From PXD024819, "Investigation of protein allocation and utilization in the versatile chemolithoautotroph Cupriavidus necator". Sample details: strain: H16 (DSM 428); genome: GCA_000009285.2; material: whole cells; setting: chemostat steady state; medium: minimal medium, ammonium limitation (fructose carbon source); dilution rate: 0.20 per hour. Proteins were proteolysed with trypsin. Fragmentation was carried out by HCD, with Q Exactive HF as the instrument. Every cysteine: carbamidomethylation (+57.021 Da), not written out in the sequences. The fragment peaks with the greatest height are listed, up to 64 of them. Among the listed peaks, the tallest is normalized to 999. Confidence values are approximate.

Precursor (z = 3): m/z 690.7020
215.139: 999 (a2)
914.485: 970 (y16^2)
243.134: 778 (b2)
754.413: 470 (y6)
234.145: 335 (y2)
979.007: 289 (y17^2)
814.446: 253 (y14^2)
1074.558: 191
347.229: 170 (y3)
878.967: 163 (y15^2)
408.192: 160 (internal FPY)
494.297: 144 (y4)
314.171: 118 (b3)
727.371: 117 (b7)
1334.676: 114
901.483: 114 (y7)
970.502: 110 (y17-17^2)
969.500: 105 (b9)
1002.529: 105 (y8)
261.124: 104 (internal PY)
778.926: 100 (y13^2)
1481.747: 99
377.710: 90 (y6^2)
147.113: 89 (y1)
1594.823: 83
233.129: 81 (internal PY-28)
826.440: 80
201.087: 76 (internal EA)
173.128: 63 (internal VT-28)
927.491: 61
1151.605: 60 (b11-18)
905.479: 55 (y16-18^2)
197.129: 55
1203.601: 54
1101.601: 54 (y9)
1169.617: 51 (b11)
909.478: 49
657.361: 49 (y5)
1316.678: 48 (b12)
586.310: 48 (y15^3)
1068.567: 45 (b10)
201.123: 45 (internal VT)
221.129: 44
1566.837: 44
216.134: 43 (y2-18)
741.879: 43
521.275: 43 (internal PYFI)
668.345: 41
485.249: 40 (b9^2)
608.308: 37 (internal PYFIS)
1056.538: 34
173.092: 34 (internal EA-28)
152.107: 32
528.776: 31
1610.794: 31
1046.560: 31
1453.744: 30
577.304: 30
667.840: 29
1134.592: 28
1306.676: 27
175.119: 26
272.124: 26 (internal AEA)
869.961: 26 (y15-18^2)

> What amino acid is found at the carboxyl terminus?
That is lysine (K).

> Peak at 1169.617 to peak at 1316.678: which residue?
Gap 147.061: phenylalanine (F), residue mass 147.068.

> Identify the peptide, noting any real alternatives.
LEAEAGRIEVTFPYFISK [99%]